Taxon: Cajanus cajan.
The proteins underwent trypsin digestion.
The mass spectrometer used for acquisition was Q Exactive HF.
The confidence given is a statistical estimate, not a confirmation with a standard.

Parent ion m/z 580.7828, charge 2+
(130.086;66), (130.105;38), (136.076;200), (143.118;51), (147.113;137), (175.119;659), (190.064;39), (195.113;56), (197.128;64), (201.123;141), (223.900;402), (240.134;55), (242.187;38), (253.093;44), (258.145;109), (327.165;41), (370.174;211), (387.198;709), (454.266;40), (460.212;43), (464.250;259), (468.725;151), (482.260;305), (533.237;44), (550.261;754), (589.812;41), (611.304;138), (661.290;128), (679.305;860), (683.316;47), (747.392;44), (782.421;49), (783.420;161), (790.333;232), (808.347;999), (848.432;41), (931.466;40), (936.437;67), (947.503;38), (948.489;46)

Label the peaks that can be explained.
imm. Y (136.076), y1 (175.119), a2 (197.128), internal-KE-H2O (240.134), internal-LK (242.187), internal-KE (258.145), y3-NH3 (370.174), y3 (387.198), a4 (454.266), y7-NH3++ (460.212), b4-H2O (464.250), y7++ (468.725), b4 (482.260), y4-NH3 (533.237), y4 (550.261), b5 (611.304), y5-H2O (661.290), y5 (679.305), y6-H2O (790.333), y6 (808.347), y7 (936.437)

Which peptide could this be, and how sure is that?
(-17.03)-QLKEEYPDR, 99%

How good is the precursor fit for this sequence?
Calc. m/z 580.7828, error +0.1 ppm.

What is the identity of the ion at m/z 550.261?
The peak at m/z 550.261 belongs to y4, i.e. the last 4 residues (YPDR), charge 1+.

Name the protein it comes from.
dihydropyrimidine dehydrogenase (NADP(+)) (KK1_037821, A0A151REK5), residues 144 to 152.

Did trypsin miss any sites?
1, C-terminal to K3.